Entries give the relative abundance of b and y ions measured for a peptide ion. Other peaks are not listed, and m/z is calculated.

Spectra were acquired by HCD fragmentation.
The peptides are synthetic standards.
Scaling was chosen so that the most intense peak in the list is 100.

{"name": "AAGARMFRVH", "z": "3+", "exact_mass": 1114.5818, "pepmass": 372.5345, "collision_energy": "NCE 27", "mz": [143.081,156.077,255.145,411.246,431.229,458.750,487.261,522.780,558.315,689.355], "I": [10,33,2,2,2,2,100,99,3,3], "ion": ["b2","y1","y2","y3","b8^2","y7^2","y8^2","y9^2","y4","y5"]}

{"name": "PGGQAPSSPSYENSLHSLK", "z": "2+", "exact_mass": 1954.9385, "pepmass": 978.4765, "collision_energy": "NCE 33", "mz": [147.113,155.081,212.103,260.197,340.162,347.229,411.199,484.288,508.251,595.283,597.372,682.315,684.404,773.381,798.447,805.366,808.899,848.882,927.489,1090.553,1177.585,1274.638,1361.670,1448.702,1472.665,1545.754,1616.792], "I": [4,14,20,3,93,23,100,29,5,4,4,22,5,21,12,3,5,3,10,5,5,60,12,9,4,62,5], "ion": ["y1","b2","b3","y2","b4","y3","b5","y4","b6","b7","y5","b8","y6","y14^2","y7","b16^2","y15^2","b17^2","y8","y9","y10","y11","y12","y13","b15","y14","y15"]}

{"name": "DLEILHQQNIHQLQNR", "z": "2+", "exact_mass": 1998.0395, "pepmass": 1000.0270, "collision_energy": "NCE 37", "mz": [175.119,229.118,289.162,358.161,417.220,471.245,530.305,584.329,639.837,658.363,671.349,708.366,721.388,735.378,795.422,821.450,849.446,908.506,977.505,1022.549,1091.548,1150.608,1204.632,1278.666,1341.691,1415.725,1528.809], "I": [9,65,9,100,12,27,17,5,2,19,2,12,9,5,36,2,6,11,3,21,5,29,2,37,2,28,11], "ion": ["y1","b2","y2","b3","y3","b4","y4","b5","y10^2","y5","b11^2","y11^2","b6","b12^2","y6","y13^2","b7","y7","b8","y8","b9","y9","b10","y10","b11","y11","y12"]}

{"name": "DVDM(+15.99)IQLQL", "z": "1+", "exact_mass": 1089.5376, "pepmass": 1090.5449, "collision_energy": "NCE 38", "mz": [132.102,215.103,260.160,330.130,373.245,477.165,590.249,718.308], "I": [1,28,5,100,1,56,8,2], "ion": ["y1","b2","y2","b3","y3","b4","b5","b6"]}